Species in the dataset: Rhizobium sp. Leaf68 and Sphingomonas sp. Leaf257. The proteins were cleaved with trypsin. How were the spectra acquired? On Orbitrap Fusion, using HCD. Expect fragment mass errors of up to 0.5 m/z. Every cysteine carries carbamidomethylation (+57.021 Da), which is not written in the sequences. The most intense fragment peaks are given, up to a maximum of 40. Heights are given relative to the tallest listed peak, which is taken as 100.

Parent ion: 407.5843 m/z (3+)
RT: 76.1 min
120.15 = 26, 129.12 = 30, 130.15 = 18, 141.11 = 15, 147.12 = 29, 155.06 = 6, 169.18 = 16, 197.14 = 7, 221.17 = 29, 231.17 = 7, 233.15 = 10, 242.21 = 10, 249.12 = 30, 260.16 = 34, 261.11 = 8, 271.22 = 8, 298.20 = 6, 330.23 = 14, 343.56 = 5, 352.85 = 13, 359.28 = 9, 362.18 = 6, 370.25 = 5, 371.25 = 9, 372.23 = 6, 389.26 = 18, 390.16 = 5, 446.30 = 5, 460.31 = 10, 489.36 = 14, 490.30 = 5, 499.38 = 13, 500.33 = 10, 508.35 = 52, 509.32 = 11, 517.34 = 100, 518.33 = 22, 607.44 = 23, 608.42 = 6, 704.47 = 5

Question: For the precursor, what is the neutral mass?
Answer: A neutral mass of 1219.731 Da follows from (m/z − 1.00728) × 3.

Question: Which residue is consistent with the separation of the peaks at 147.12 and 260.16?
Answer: They sit 113.04 apart, and that matches leucine or isoleucine (L/I) (residue mass 113.08).

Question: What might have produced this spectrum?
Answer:
1. KLFAGPVTFLK, 0.99

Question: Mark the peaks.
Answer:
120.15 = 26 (immonium F), 129.12 = 30 (y(1)-H2O), 130.15 = 18 (?), 141.11 = 15 (?), 147.12 = 29 (y(1)), 155.06 = 6 (?), 169.18 = 16 (?), 197.14 = 7 (?), 221.17 = 29 (?), 231.17 = 7 (?), 233.15 = 10 (?), 242.21 = 10 (b(2)), 249.12 = 30 (?), 260.16 = 34 (y(2)), 261.11 = 8 (?), 271.22 = 8 (?), 298.20 = 6 (?), 330.23 = 14 (?), 343.56 = 5 (?), 352.85 = 13 (y(6)²⁺), 359.28 = 9 (?), 362.18 = 6 (?), 370.25 = 5 (?), 371.25 = 9 (b(3)-H2O), 372.23 = 6 (?), 389.26 = 18 (b(3)), 390.16 = 5 (b(3) iso1), 446.30 = 5 (?), 460.31 = 10 (b(4)), 489.36 = 14 (?), 490.30 = 5 (?), 499.38 = 13 (?), 500.33 = 10 (?), 508.35 = 52 (y(4)), 509.32 = 11 (y(4) iso1), 517.34 = 100 (b(5)), 518.33 = 22 (b(5) iso1), 607.44 = 23 (y(5)), 608.42 = 6 (y(5) iso1), 704.47 = 5 (y(6))